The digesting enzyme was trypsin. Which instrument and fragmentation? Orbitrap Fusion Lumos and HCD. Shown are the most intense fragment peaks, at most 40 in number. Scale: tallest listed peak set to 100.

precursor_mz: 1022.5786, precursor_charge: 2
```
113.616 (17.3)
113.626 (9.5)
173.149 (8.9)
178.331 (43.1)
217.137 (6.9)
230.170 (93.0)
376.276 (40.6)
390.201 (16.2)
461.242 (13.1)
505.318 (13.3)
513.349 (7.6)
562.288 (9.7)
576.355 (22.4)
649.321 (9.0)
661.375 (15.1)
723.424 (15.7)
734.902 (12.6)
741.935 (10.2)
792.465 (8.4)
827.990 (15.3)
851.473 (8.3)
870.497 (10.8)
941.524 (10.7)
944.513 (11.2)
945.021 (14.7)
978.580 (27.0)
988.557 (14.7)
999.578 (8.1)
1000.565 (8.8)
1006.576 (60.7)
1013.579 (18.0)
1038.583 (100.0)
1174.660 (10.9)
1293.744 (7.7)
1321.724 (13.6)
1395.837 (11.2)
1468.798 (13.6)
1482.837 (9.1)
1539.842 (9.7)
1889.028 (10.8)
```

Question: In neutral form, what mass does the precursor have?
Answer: Computed: 2043.143 Da. Method: (m/z − 1.00728) × 2.

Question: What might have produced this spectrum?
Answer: [+229.1629]-C[+57.0215]ATSK[+229.1629]PAFFAEK[+229.1629] (confidence 99%)

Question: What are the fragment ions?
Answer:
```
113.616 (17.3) ?
113.626 (9.5) ?
173.149 (8.9) ?
178.331 (43.1) ?
217.137 (6.9) ?
230.170 (93.0) cleaved tag
376.276 (40.6) y1
390.201 (16.2) b1
461.242 (13.1) b2
505.318 (13.3) y2
513.349 (7.6) ?
562.288 (9.7) b3
576.355 (22.4) y3
649.321 (9.0) b4
661.375 (15.1) b8++
723.424 (15.7) y4
734.902 (12.6) b9++
741.935 (10.2) y9++
792.465 (8.4) y10++
827.990 (15.3) y11++
851.473 (8.3) ?
870.497 (10.8) y5
941.524 (10.7) y6
944.513 (11.2) ?
945.021 (14.7) ?
978.580 (27.0) a5
988.557 (14.7) b5-H2O
999.578 (8.1) ?
1000.565 (8.8) ?
1006.576 (60.7) b5
1013.579 (18.0) prec-H2O++
1038.583 (100.0) y7
1174.660 (10.9) b7
1293.744 (7.7) a8
1321.724 (13.6) b8
1395.837 (11.2) y8
1468.798 (13.6) b9
1482.837 (9.1) ?
1539.842 (9.7) b10
1889.028 (10.8) ?
```

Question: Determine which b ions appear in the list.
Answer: b1, b2, b3, b4, b5, b7, b8, b9 and b10.

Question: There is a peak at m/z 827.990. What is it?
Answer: m/z 827.990 is identified as y11++, representing the last 11 residues (ATSKPAFFAEK), charge 2+.

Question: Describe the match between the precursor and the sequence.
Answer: Theoretical m/z 1022.5789; mass error -0.3 ppm.